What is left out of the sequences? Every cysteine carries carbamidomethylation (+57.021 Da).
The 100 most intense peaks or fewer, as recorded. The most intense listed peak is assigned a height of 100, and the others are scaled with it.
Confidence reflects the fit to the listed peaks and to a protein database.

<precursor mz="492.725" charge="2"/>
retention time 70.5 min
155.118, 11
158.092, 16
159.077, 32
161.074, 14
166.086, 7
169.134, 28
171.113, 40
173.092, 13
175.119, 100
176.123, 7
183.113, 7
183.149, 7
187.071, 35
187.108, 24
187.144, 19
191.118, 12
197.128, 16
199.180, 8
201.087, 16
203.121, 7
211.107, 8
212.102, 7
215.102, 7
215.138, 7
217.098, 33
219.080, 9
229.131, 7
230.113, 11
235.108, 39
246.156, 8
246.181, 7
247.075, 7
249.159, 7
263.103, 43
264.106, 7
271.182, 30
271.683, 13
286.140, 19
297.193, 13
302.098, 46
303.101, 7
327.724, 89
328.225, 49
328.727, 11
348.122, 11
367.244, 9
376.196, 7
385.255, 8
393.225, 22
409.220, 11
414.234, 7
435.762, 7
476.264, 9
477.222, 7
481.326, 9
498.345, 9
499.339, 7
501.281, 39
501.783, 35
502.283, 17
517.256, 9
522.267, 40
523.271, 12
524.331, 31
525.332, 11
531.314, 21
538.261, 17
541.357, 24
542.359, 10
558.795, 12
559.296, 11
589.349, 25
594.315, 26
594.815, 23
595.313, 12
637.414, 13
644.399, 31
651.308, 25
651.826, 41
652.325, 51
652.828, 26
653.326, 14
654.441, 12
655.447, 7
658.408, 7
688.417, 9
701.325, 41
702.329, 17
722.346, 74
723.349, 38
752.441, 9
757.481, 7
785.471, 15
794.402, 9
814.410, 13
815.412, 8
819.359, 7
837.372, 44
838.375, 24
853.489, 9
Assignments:
158.092 y1-NH3
175.119 y1
176.123 y1 isotope
229.131 y2-NH3
235.108 a2
246.156 y2
263.103 b2
264.106 b2 isotope
376.196 y3-NH3
393.225 y3
522.267 y4
523.271 y4 isotope
651.308 y5
722.346 y6
723.349 y6 isotope
819.359 y7-H2O
837.372 y7
838.375 y7 isotope
Rank 1: FDAEEFAR
Certainty: 0.99
Mods: none; Molecular formula: C44H61N11O15; Calculated mass: 983.4349 Da; Intensity explained: 27%; Bonds covered: 7 of 7; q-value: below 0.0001; Species: Ruegeria pomeroyi; Neutral mass: 983.435 Da; Residues the ladder does not order: none

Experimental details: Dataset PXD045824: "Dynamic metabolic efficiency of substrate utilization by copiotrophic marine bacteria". Species in the dataset: Alteromonas macleodii and Ruegeria pomeroyi DSS-3. Conditions of this sample: strain: DSS-3; material: cells; medium: glucose + acetate. Digest: trypsin. Which instrument? Orbitrap Fusion.